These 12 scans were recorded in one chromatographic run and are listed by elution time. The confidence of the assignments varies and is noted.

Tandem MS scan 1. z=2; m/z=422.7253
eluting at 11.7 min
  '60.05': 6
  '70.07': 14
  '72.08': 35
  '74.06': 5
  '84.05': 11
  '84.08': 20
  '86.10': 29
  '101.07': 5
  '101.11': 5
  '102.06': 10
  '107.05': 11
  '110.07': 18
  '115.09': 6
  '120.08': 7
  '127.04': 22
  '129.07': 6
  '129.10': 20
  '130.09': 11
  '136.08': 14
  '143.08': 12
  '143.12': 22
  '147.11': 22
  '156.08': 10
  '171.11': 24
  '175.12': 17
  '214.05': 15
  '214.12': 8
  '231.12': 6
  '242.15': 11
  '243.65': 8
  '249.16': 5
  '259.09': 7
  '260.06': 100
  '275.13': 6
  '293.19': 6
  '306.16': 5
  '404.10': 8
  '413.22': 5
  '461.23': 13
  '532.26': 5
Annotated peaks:
  156.08 y(1) +H
  461.23 y(4) +PAH
  231.12 y(4)^2
  532.26 y(5) +A
  171.11 b(2) +VA
  242.15 b(3) +A
  275.13 y(2)-H2O
  143.12 a(2)
  214.12 AAA internal
  306.16 PAH internal
  70.07 Imm-P
  72.08 Imm-V
  110.07 Imm-H
Candidate peptides:
1. VAAAAPAHH (confidence 0.99)
PTMs: none
Bonds covered: 5 of 8
Neutral mass: 843.436 Da

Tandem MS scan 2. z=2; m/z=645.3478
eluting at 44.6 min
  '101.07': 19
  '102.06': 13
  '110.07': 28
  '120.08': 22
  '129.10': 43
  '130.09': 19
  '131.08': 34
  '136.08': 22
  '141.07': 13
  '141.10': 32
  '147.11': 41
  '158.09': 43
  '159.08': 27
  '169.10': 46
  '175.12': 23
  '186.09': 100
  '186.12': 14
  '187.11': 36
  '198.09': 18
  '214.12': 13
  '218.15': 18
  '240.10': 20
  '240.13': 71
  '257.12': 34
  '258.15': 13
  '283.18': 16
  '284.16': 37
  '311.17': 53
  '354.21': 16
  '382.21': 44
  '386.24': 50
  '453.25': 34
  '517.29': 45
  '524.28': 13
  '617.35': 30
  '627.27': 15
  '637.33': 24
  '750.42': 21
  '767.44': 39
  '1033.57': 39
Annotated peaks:
  147.11 y(1) +K
  637.33 y(5)
  750.42 y(6) +I
  1033.57 y(8) +PK[+58.0055]
  517.29 y(8)^2
  186.09 b(2) +NA
  257.12 b(3) +A
  129.10 y(1)-H2O
  130.09 y(1)-NH3
  258.15 y(2)-NH3
  240.10 b(3)-NH3
  158.09 a(2)
  240.13 AAP internal
  101.07 Imm-Q
  136.08 Imm-Y
Candidate peptides:
1. NAAPK[+58.0055]IAQYQK (confidence 0.75)
Neutral mass: 1288.681 Da

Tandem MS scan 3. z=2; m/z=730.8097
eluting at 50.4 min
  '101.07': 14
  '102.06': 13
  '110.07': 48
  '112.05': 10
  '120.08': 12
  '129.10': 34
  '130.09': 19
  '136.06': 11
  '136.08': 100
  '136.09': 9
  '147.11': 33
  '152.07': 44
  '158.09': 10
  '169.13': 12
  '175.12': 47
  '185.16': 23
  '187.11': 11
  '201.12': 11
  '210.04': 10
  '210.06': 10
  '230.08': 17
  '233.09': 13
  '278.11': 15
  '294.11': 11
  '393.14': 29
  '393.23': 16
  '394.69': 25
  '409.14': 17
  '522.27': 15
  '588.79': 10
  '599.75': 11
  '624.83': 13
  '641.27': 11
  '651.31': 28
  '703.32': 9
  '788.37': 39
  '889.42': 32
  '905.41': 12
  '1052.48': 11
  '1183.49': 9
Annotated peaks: -
Candidate peptides: unknown
Neutral mass: 1459.605 Da

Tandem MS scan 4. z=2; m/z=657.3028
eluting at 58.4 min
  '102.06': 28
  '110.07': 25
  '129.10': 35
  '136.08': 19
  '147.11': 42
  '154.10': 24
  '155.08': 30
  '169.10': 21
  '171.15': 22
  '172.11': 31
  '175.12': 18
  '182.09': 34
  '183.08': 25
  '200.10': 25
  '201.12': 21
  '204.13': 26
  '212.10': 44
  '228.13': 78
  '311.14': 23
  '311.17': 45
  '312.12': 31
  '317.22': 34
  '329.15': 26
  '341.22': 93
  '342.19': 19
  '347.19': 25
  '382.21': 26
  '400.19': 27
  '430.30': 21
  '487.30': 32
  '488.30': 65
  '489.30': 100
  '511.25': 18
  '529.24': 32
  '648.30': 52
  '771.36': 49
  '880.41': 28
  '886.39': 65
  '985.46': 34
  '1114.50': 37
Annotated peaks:
  175.12 y(1) +R
  400.19 y(4) +AN[-17.0265]G
  529.24 y(5) +E
  771.36 y(7) +LE
  886.39 y(8) +D
  1114.50 y(10) +EV
  200.10 b(2) +QA
  329.15 b(3) +E
  985.46 b(9)
  182.09 b(2)-H2O
  183.08 b(2)-NH3
  311.14 b(3)-H2O
  312.12 b(3)-NH3
  172.11 a(2)
  648.30 prec-H2O^2
  102.06 Imm-E
Candidate peptides:
1. QAEVDLEEAN[-17.0265]GR (confidence 0.70)
Neutral mass: 1312.591 Da

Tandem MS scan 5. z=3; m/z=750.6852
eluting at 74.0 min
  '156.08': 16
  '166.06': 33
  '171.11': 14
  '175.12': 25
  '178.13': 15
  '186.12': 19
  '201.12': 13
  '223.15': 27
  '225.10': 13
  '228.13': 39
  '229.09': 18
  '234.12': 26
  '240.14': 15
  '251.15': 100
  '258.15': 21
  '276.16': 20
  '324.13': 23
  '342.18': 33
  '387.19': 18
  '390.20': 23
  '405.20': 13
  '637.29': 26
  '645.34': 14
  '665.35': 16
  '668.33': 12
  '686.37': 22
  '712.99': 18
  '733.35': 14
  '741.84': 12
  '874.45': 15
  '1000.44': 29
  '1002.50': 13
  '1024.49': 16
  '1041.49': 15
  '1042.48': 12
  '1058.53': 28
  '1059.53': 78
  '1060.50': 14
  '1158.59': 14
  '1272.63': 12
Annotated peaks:
  276.16 y(2) +EK
  405.20 y(3) +E
  665.35 y(5) +FI
  712.99 y(19)^3
  251.15 b(2) +LH
  258.15 y(2)-H2O
  387.19 y(3)-H2O
  223.15 a(2)
  324.13 DAH internal
  390.20 FIE internal
Candidate peptides:
1. LHSTAGN[+0.9840]HNDAHLTDFIEEK (confidence 0.25)
2. LHSTAGNHN[+0.9840]DAHLTDFIEEK (confidence 0.25)
The fragments leave the site open.
Neutral mass: 2249.034 Da

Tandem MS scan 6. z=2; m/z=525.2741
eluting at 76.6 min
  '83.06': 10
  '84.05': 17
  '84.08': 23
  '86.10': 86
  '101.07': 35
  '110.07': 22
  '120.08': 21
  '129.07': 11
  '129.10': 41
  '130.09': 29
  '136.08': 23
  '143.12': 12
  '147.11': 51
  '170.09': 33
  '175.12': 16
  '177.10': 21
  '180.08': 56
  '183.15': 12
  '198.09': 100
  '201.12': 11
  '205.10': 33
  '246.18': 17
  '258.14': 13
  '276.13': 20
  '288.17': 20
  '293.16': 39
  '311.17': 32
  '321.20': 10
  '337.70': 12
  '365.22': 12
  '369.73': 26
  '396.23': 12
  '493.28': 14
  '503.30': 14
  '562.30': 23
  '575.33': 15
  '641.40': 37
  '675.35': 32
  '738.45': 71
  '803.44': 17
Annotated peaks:
  175.12 y(1) +R
  503.30 y(5)
  675.35 y(7) +GN[+0.9840]
  205.10 b(2) +GF
  276.13 b(3) +A
  177.10 a(2)
  86.10 Imm-L/I
  120.08 Imm-F
Candidate peptides:
1. GFAVGN[+0.9840]GALSR (confidence 0.60)
Neutral mass: 1048.534 Da

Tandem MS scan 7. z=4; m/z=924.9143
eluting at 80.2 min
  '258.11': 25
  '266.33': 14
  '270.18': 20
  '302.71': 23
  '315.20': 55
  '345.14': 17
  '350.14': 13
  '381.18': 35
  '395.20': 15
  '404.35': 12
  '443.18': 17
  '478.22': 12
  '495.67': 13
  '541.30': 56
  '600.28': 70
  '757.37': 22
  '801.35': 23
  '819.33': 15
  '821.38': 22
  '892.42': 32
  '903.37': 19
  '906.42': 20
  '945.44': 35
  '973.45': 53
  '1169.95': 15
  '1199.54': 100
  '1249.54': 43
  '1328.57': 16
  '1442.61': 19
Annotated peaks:
  315.20 y(3) +PAK
  541.30 y(5) +PE
  757.37 y(7) +SE
  973.45 y(9) +SE
  1199.54 y(11) +PE
  600.28 y(11)^2
  1328.57 y(12) +E
  270.18 b(3) +VAV
  478.22 y(9)-H2O^2
  258.11 EQ internal
  345.14 SEQ internal
  381.18 PDPA internal
  443.18 EPES internal
Candidate peptides:
1. VAVPDPAPESKDEENEESVSEQEPESESEPEPAK picked at isotope +2 (confidence 0.55)
2. VAVPDPAPESKDEEN[+0.9840]EESVSEQEPESESEPEPAK picked at isotope +1 (confidence 0.05)
Either deamidation, or the instrument picked a heavier isotope.
Neutral mass: 3695.628 Da (M+2 peak)

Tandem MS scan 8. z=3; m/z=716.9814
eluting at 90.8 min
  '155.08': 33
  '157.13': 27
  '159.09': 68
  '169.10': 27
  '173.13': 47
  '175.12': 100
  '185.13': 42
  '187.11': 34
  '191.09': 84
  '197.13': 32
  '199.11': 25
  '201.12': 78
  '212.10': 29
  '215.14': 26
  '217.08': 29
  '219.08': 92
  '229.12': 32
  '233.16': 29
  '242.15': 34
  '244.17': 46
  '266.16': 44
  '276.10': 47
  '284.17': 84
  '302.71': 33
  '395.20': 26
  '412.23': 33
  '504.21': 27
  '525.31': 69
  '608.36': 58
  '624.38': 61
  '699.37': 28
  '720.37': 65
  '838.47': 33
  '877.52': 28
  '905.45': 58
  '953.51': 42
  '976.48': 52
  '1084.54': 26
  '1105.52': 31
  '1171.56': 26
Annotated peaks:
  284.17 y(2) +HK
  412.23 y(3) +Q
  525.31 y(4) +L
  624.38 y(5) +V
  838.47 y(7) +DV
  953.51 y(8) +D
  1084.54 y(9) +M
  1171.56 y(10) +S
  219.08 b(2) +M[+15.9949]A
  276.10 b(3) +G
  504.21 b(5) +LD
  266.16 y(2)-H2O
  395.20 y(3)-NH3
  155.08 b(2)-CH4SO
  212.10 b(3)-CH4SO
  191.09 a(2)
  242.15 AGL internal
Candidate peptides:
1. M[+15.9949]AGLDENDDSMDDVVLQHK picked at isotope +1 (confidence 0.99)
PTMs: oxidation on M1
Bonds covered: 11 of 18
Neutral mass: 2147.922 Da (M+1 peak)

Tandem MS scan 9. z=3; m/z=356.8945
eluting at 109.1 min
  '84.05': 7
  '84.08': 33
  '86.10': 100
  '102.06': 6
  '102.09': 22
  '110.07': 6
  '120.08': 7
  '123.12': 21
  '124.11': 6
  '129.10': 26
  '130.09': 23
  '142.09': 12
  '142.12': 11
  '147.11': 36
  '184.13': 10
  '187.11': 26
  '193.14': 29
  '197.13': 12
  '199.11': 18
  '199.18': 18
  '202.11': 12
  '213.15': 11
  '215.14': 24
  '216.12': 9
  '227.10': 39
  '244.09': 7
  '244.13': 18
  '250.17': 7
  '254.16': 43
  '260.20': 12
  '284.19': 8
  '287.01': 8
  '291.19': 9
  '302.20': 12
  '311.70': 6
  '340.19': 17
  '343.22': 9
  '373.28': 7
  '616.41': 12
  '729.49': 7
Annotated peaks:
  147.11 y(1) +K
  260.20 y(2) +L
  373.28 y(3) +L
  616.41 y(5) +GK[+58.0055]
  729.49 y(6) +I
  227.10 b(2) +PE
  340.19 b(3) +I
  129.10 y(1)-H2O
  130.09 y(1)-NH3
  199.11 a(2)
  84.05 Imm-E-H2O
  84.08 Imm-K-NH3
  86.10 Imm-L/I
  102.06 Imm-E
Candidate peptides:
1. PEIIGK[+58.0055]LLK (confidence 0.75)
Neutral mass: 1067.662 Da

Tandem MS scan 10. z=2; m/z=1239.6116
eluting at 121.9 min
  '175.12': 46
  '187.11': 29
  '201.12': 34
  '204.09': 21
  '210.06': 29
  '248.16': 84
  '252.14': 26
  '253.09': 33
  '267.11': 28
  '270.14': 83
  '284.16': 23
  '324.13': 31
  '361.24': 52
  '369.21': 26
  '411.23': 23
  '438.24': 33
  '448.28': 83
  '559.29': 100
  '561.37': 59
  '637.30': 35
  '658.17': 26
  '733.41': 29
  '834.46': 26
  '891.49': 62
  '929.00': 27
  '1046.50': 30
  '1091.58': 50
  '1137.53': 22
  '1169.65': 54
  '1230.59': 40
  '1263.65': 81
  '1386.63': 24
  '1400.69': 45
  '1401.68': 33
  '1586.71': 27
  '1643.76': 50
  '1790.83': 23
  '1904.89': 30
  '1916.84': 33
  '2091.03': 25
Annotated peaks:
  248.16 y(2) +TK
  361.24 y(3) +L
  448.28 y(4) +S
  561.37 y(5) +I
  733.41 y(7) +GD
  834.46 y(8) +T
  891.49 y(9) +G
  1091.58 y(11) +SL
  1263.65 y(13) +GD
  1400.69 y(14) +H
  1790.83 y(17) +FNE
  1904.89 y(18) +N
  2091.03 y(20) +SV
  201.12 b(2) +LS
  1386.63 b(13)
  1586.71 b(15) +SL
  1643.76 b(16) +G
  1916.84 b(19) +TGD
  270.14 b(3)-H2O
  369.21 b(4)-H2O
  1230.59 prec-NH3^2
  187.11 SV internal
  267.11 EH internal
  324.13 EHG internal
Candidate peptides:
1. LSSVSVNFNEHGDSLGTGDISLTK picked at isotope +1 (confidence 0.99)
PTMs: none
Bonds covered: 14 of 23
Neutral mass: 2477.209 Da (M+1 peak)

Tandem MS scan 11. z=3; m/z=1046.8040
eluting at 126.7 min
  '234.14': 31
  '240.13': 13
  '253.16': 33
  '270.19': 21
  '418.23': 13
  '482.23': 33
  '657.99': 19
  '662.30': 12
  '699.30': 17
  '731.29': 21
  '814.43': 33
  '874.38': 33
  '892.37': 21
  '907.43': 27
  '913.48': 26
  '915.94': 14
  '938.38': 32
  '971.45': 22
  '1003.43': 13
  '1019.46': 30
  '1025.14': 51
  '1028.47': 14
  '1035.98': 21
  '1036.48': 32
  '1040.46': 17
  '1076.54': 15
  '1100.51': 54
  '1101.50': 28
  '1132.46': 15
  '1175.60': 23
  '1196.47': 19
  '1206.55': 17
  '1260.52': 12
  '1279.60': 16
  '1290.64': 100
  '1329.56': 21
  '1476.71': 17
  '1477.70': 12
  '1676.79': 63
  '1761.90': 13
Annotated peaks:
  234.14 y(2) +SK
  482.23 y(4) +TM[+15.9949]
  938.38 y(8)
  1196.47 y(10) +EE
  731.29 y(12)^2 +HQ
  270.19 b(2) +IR
  814.43 b(7)
  913.48 b(8) +V
  1076.54 b(9) +Y
  1175.60 b(10) +V
  1290.64 b(11) +D
  1476.71 b(12) +W
  1676.79 b(14) +AE
  907.43 b(15)^2 +H
  971.45 b(16)^2 +Q
  1035.98 b(17)^2 +E
  1100.51 b(18)^2 +E
  1206.55 b(20)^2 +PD
  418.23 y(4)-CH4SO
  662.30 y(6)-CH4SO
  1132.46 y(10)-CH4SO
  253.16 b(2)-NH3
  1040.46 prec-H2O^3
  1036.48 b(17)^2 M+1
Candidate peptides:
1. IRPFNADVYVDWAEHQEEPDEDTM[+15.9949]SK picked at isotope +1 (confidence 0.98)
PTMs: oxidation on M24
Bonds covered: 15 of 25
Neutral mass: 3137.390 Da (M+1 peak)

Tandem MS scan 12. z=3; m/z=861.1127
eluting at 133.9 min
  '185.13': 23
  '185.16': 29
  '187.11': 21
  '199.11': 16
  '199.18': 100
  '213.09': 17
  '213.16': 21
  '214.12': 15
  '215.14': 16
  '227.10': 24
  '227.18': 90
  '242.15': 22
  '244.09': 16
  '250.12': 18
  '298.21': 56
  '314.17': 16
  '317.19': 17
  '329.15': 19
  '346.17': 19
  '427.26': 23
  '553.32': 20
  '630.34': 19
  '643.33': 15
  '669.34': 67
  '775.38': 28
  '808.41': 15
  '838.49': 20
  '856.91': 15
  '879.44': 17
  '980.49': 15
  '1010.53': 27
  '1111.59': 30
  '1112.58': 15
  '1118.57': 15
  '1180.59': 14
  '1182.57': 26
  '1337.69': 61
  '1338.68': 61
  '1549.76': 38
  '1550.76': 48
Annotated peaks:
  317.19 y(3) +AAR
  553.32 y(5) +HV
  838.49 y(8) +TAL
  1010.53 y(10) +GD
  1111.59 y(11) +T
  1337.69 y(13) +PE
  669.34 y(13)^2
  1549.76 y(15) +PD
  775.38 y(15)^2
  856.91 y(16)^2 +Y
  227.18 b(2) +LI
  298.21 b(3) +A
  199.18 a(2)
  185.13 IA internal
  199.11 PE-CO internal
  213.09 PD internal
  214.12 VN internal
  227.10 PE internal
  242.15 ALG internal
  244.09 GAD internal
  329.15 DVN internal
  1338.68 y(13) M+1
  1550.76 y(15) M+1
Candidate peptides:
1. LIALGADVNYPDPETGDTALHVAAR picked at isotope +2 (confidence 0.90)
PTMs: none
Bonds covered: 10 of 24
Neutral mass: 2580.316 Da (M+2 peak)

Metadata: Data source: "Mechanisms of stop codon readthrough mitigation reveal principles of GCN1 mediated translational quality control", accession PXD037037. Organisms in this study: Caenorhabditis elegans and Homo sapiens. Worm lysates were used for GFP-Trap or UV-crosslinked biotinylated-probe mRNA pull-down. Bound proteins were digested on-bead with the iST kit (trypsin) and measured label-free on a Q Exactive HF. Protease for the digest: trypsin. Spectra were acquired by HCD fragmentation; the instrument was Q Exactive HF.